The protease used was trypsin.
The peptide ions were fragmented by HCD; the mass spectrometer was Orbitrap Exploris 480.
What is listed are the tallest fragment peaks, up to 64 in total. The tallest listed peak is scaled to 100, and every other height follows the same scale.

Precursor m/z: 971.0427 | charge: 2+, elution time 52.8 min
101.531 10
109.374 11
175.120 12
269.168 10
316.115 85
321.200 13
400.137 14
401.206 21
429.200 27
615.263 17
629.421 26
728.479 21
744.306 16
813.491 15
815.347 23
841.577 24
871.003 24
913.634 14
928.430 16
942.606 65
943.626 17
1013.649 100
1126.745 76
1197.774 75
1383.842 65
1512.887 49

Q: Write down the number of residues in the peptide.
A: 18 residues long.

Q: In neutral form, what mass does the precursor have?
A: 1940.071 Da, from (m/z − 1.00728) × 2.

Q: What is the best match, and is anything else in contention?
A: AEDIEGEALATLVVNKLR
ID confidence: firm
Close rivals: none in contention

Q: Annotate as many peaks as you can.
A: 175.120 is y1+, 316.115 is b3+, 401.206 is a4+, 429.200 is b4+, 615.263 is b6+, 629.421 is y5+, 728.479 is y6+, 744.306 is b7+, 813.491 is y15++, 815.347 is b8+, 841.577 is y7+, 871.003 is y16++, 928.430 is b9+, 942.606 is y8+, 1013.649 is y9+, 1126.745 is y10+, 1197.774 is y11+, 1383.842 is y13+, 1512.887 is y14+

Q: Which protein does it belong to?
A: Chaperonin GroEL (groL, A0A4V0YRB5, Solidesulfovibrio carbinolicus), residues 251 to 268.